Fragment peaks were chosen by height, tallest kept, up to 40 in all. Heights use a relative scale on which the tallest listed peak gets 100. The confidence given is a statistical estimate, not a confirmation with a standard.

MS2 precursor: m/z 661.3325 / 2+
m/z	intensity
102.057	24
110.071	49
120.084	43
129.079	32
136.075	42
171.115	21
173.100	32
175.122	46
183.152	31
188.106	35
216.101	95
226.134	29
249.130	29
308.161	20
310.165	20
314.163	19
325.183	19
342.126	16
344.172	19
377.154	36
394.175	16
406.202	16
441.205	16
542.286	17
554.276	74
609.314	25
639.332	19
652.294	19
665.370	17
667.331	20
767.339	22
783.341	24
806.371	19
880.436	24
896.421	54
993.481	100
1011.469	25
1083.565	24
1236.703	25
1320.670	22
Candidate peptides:
#1 TNLPLNDFMTR | secure, 99%
Chemical formula: C57H92N16O18S; Calculated mass: 1320.6496 Da; Share of listed intensity explained: 34%; Bonds covered: 5 of 10; Order not fixed by the main ion series: T1-N2, N6-D7, F8-R11
Labelled peaks: y8 at 993.481, b2 at 216.101, y4 at 554.276, y7 at 896.421, imm F at 120.084, a2 at 188.106, y6 at 783.341

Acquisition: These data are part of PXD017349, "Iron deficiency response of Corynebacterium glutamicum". organism=Corynebacterium glutamicum ATCC 13032. Conditions of this sample: strain: ATCC 13032; genotype: wild type; material: cells; medium: glucose minimal medium; time: late exponential phase; treatment: regular iron; dose: 36 µM iron. The sample was digested using trypsin. Data acquired on TripleTOF 6600.